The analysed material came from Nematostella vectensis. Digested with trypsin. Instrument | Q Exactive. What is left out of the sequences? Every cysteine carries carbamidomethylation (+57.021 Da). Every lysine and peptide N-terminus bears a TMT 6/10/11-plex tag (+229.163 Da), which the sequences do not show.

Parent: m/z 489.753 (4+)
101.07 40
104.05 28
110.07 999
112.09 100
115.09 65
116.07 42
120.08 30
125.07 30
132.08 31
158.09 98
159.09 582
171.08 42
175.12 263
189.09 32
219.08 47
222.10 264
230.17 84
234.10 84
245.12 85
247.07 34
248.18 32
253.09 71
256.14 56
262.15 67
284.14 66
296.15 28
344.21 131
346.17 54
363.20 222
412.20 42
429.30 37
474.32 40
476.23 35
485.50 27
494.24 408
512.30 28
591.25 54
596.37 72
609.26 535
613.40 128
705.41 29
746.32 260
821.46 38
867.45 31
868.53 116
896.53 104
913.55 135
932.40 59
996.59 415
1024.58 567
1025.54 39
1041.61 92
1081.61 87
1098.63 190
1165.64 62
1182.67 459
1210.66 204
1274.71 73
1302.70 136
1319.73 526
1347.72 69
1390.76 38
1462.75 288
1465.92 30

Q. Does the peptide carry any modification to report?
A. No.

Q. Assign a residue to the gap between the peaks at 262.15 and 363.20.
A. With a residue mass of 101.05, threonine (T) matches the gap of 101.05.

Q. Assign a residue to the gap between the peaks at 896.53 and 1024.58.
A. A gap of 128.05 fits glutamine (Q), residue mass 128.06.

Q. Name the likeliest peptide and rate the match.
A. NIRPWQWHDMTSR
Match probability: 99%
Alternative assignments: none in contention

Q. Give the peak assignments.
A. 101.07 (immonium Q); 104.05 (immonium M); 110.07 (immonium H); 112.09 (immonium R-NH3); 158.09 (y1-NH3); 159.09 (immonium W); 171.08 (internal TS-H2O); 175.12 (y1); 189.09 (internal TS); 219.08 (internal DM-CO); 230.17 (intact tag); 245.12 (y2-NH3); 247.07 (internal DM); 253.09 (internal HD); 256.14 (internal PW-CO); 262.15 (y2); 284.14 (internal PW); 344.21 (b1); 346.17 (y3-NH3); 363.20 (y3); 412.20 (internal PWQ); 429.30 (a2); 476.23 (y4-H2O); 485.50 (precursor-NH3++++); 494.24 (y4); 591.25 (y5-H2O); 596.37 (b3-NH3); 609.26 (y5); 613.40 (b3); 746.32 (y6); 868.53 (a5); 896.53 (b5); 932.40 (y7); 996.59 (a6); 1024.58 (b6); 1182.67 (a7); 1210.66 (b7); 1319.73 (a8); 1347.72 (b8); 1462.75 (b9)

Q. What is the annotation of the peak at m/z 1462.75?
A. The peak at m/z 1462.75 comes from b9, that is, the first 9 residues (NIRPWQWHD), charge 1+.